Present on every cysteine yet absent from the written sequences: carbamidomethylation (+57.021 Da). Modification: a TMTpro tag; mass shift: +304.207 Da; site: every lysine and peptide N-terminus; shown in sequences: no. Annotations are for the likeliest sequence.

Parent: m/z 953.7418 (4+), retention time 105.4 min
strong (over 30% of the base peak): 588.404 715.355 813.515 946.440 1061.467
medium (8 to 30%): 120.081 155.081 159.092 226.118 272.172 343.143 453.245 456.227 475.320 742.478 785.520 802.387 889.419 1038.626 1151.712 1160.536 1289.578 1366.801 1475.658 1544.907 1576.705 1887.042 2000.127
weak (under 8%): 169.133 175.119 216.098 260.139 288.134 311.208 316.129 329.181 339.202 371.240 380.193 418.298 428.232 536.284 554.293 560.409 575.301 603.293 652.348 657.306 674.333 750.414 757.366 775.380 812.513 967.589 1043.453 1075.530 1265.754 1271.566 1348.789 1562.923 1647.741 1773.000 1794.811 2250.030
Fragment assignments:
120.081 → immonium F
155.081 → int(PG)
159.092 → immonium W
175.119 → y1
216.098 → int(NT)
226.118 → int(PGA)
260.139 → int(TW-CO)
272.172 → y2
288.134 → int(TW)
316.129 → int(WE)
329.181 → int(LNT)
339.202 → int(LPGA)
343.143 → int(PMN)
371.240 → y3
380.193 → int(PGAPG)
418.298 → b1
453.245 → int(PGALN)
456.227 → int(PMNL)
475.320 → b2
554.293 → int(PGALNT)
560.409 → a3
588.404 → b3
603.293 → int(PMNLF)
652.348 → int(PVPMNL)
674.333 → int(PMNLFA)
715.355 → y6
742.478 → b5
785.520 → a6
802.387 → y7
813.515 → b6
889.419 → y8
946.440 → y9
967.589 → b8
1038.626 → b9
1043.453 → y10-H2O
1061.467 → y10
1151.712 → b10
1160.536 → y11
1265.754 → b11
1271.566 → y12-H2O
1289.578 → y12
1348.789 → b12-H2O
1366.801 → b12
1475.658 → y13
1544.907 → b14-H2O
1562.923 → b14
1576.705 → y14
1647.741 → y15
1773.000 → b16-H2O
1794.811 → y16
1887.042 → b17-H2O
2000.127 → b18-H2O
2250.030 → y20
Proposed peptide: LGLPGAPGALNTPVPMNLFATWEVDGSSPSCVPR
Match probability: 99%
Not ruled out: n/a
Formula: C164[13C]7H268N42[15N]2O50S2; Monoisotopic mass: 3810.9398 Da; Matched intensity: 95%; Bonds covered: 25 of 33; Protein: Phosphofurin acidic cluster sorting protein 2 (Pacs2, D3ZJG4); Protein's organism: Rattus norvegicus; Observed mass: 3810.938 Da

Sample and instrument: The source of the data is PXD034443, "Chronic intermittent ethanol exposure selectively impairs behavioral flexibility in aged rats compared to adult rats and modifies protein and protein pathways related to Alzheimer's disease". The sample was taken from Rattus norvegicus. The sample: material: hippocampus; time: young adult (8 weeks old at start); tmt mix: ethanol gavage and water gavage rats; fraction: 17. Digestion of the proteins employed trypsin. Measured on Q Exactive HF.